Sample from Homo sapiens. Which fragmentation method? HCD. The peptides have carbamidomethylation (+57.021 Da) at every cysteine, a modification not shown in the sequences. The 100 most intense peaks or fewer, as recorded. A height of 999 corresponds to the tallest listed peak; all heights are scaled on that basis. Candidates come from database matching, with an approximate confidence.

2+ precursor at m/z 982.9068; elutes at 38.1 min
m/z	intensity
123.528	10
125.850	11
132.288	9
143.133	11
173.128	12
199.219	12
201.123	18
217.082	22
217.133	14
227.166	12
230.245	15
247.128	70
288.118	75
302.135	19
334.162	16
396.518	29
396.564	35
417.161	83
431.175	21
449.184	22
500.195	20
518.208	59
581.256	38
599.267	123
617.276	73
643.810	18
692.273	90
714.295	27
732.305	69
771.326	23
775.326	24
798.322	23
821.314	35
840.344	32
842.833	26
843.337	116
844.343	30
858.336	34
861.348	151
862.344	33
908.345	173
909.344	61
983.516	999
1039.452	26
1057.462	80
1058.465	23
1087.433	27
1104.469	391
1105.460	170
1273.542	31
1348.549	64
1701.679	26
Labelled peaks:
y11: 1104.469
y9: 908.345
b8: 861.348
b6-H2O: 599.267
b8-H2O: 843.337
y7: 692.273
b4: 417.161
b10: 1057.462
b3: 288.118
b6: 617.276
y2: 247.128
b7: 732.305
y13: 1348.549
y9 iso1: 909.344
b5: 518.208
y8: 821.314
b8 iso1: 862.344
b12: 1273.542
b8-H2O iso1: 844.343
b7-H2O: 714.295
b10-H2O: 1039.452
b10 iso1: 1058.465
y4: 449.184
b2: 217.082
y4-H2O: 431.175
b5-H2O: 500.195
int. AET: 302.135
int. TV: 201.123
y3: 334.162
int. TV-CO: 173.128
Proposed peptide: SEAETVDEPVSEGADDSLD (confidence 0.99)
PTMs: none
Intensity explained: 56%
Source protein: Uncharacterized protein C19orf44 (C19orf44, Q9H6X5)
Residues: 340-358
Taxon: Homo sapiens
Observed mass: 1963.799 Da